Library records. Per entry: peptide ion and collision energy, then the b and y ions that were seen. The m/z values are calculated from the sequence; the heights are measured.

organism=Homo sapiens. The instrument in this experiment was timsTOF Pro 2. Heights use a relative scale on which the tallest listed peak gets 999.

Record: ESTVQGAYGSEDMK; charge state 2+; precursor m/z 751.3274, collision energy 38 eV
278.153 178 y2
318.130 258 b3
393.180 195 y3
417.198 237 b4
522.223 70 y4
545.257 117 b5
609.255 135 y5
666.276 199 y6
829.340 246 y7
900.377 262 y8
957.398 999 y9
1085.457 237 y10
1184.525 111 y11

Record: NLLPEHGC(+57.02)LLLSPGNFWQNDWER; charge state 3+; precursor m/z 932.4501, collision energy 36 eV
341.218 333 b3
490.241 320 y3
574.300 608 b10 2+
630.842 999 b11 2+
674.358 524 b12 2+
719.311 558 y5
722.884 758 b13 2+
724.821 716 y11 2+
768.337 308 y12 2+
847.369 96 y6
1033.449 304 y7
1034.509 370 b9
1096.041 512 b19 2+
1147.593 270 b10
1284.608 512 y21 2+
1347.709 308 b12
1351.581 241 y10
1448.634 204 y11

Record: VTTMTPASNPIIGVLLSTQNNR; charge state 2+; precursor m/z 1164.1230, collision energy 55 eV
403.205 894 y3
531.263 901 y4
534.259 999 b5
632.311 961 y5
702.349 616 b7
719.343 608 y6
832.427 766 y7
903.424 406 b9
945.511 413 y8
1101.601 804 y10
1113.561 443 b11
1214.685 436 y11
1226.645 390 b12
1424.822 338 y13
1538.865 330 y14

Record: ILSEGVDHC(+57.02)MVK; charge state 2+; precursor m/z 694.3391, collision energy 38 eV
537.252 999 y4
599.340 393 b6
674.311 452 y5
789.338 461 y6
888.407 598 y7
945.428 709 y8
1074.471 640 y9
1142.497 333 b10
1161.503 683 y10
1241.565 504 b11

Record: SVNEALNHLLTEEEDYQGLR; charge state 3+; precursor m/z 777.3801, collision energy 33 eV
301.151 837 b3
473.283 999 y4
501.230 725 b5
636.346 535 y5
661.341 464 b12 2+
728.357 992 b7
751.373 338 y6
847.897 837 b15 2+
880.416 936 y7
915.455 556 y15 2+
950.974 689 y16 2+
978.500 676 b9
1009.458 387 y8
1015.495 788 y17 2+
1072.516 450 y18 2+
1091.584 612 b10
1239.549 155 y10

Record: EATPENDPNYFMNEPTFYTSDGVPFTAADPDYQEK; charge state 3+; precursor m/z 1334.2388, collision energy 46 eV
528.230 236 b5
567.277 247 y4
642.273 203 b6
682.304 321 y5
691.317 999 y12 2+
757.300 233 b7
769.362 379 y14 2+
779.357 555 y6
854.353 428 b8
870.392 129 y16 2+
894.384 340 y7
965.421 181 y8
968.396 200 b9
1002.447 255 y18 2+
1036.458 192 y9
1075.981 170 y19 2+
1131.459 467 b10
1137.506 335 y10
1175.031 203 y21 2+
1239.553 165 y22 2+
1278.527 214 b11
1284.574 140 y11
1296.574 390 y23 2+
1381.627 428 y12
1409.568 272 b12
1523.611 137 b13
1652.653 165 b14
1652.744 55 y15

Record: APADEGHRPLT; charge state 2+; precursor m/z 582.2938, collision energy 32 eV
330.202 385 y3
355.161 726 b4
486.303 317 y4
623.362 799 y5
680.384 687 y6
809.426 312 y7
834.385 634 b8
924.453 336 y8
995.490 999 y9
1092.543 239 y10

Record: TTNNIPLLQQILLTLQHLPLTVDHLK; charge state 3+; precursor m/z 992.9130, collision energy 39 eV
431.188 563 b4
512.283 328 y4
544.273 999 b5
754.409 475 b7
867.493 539 b8
1217.233 514 y21 2+

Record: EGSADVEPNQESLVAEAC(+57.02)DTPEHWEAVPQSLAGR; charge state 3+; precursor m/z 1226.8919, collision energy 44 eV
345.140 448 b4
503.294 999 y5
559.236 367 b6
688.278 411 b7
728.405 345 y7
896.934 536 y16 2+
1496.199 441 y27 2+

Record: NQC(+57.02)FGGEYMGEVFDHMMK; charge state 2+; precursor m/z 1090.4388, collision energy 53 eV
278.153 782 y2
403.139 599 b3
546.253 782 y4
550.208 741 b4
661.280 999 y5
793.293 716 b7
808.348 358 y6
907.416 441 y7
956.357 516 b8
1036.459 974 y8
1087.397 425 b9
1093.480 958 y9
1224.521 433 y10
1387.584 699 y11